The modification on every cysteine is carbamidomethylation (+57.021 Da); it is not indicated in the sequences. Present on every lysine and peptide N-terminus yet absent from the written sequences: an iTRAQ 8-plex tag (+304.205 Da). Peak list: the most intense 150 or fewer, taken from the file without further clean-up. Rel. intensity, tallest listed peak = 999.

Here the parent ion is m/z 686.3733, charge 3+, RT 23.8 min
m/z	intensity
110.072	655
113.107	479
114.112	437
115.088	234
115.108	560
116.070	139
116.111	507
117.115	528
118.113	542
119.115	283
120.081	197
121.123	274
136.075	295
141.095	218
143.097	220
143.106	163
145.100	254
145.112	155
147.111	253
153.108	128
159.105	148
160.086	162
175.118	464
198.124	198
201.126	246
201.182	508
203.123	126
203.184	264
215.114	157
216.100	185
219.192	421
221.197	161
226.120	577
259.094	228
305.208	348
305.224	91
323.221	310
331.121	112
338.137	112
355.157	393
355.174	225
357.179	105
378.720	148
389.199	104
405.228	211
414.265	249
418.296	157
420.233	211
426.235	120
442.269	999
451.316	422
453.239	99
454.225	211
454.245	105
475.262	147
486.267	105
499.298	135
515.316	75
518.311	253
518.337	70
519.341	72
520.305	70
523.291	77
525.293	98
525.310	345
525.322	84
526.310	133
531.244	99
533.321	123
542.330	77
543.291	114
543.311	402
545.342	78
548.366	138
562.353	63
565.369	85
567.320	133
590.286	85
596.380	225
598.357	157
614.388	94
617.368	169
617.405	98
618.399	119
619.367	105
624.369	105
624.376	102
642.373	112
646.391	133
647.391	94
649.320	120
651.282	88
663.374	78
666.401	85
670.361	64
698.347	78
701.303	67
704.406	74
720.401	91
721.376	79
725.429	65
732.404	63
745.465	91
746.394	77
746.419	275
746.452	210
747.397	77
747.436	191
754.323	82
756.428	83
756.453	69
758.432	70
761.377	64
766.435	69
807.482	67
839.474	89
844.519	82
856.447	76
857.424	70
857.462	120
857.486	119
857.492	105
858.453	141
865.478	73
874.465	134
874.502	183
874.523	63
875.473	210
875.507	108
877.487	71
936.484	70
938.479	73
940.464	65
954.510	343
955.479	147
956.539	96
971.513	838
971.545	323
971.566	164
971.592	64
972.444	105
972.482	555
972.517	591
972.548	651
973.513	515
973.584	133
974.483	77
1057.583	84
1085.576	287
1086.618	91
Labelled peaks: 175.118 y1 +R | 405.228 y3 +MV | 518.311 y4 +L | 617.368 y5 +V | 746.419 y6 +E | 874.465 y7 +Q | 971.545 y8 +P | 486.267 y8^2 | 442.269 b1 +H | 543.311 b2 +T | 642.373 b3 +V | 756.428 b4 +N | 378.720 b4^2 | 857.486 b5 +T | 972.482 b6 +D | 1085.576 b7 +L | 543.291 b7^2 | 857.462 y7-NH3 | 525.310 b2-H2O | 624.376 b3-H2O | 839.474 b5-H2O | 420.233 b5-H2O^2 | 954.510 b6-H2O | 955.479 b6-NH3 | 515.316 a2 | 614.388 a3 | 1057.583 a7 | 331.121 internal NTD | 355.157 internal PQE | 454.225 internal DLPQ | 698.347 internal PQEVLM | 110.072 imm(H) | 113.107 tag reporter | 114.112 tag reporter | 115.108 tag reporter | 116.111 tag reporter | 117.115 tag reporter | 118.113 tag reporter | 119.115 tag reporter | 121.123 tag reporter | 526.310 b2-H2O+i | 875.473 y7+i
ID: HTVNTDLPQEVLMVR isolated at M+1 - very likely, 90%
PTMs: only the fixed ones | Formula: C82[13C]7H150N25[15N]O27S | Theoretical neutral mass: 2055.1090 Da | Intensity explained: 41% | Observed mass: 2056.098 Da (M+1 peak)

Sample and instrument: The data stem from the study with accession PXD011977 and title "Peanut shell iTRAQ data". The sample was prepared from Arachis hypogaea. Sample details: run type: fraction series; material: shell; extract: high-pH reversed-phase peptide fraction; itraq channels: mixed treatment conditions. Proteins were digested with trypsin. Instrument | TripleTOF 5600.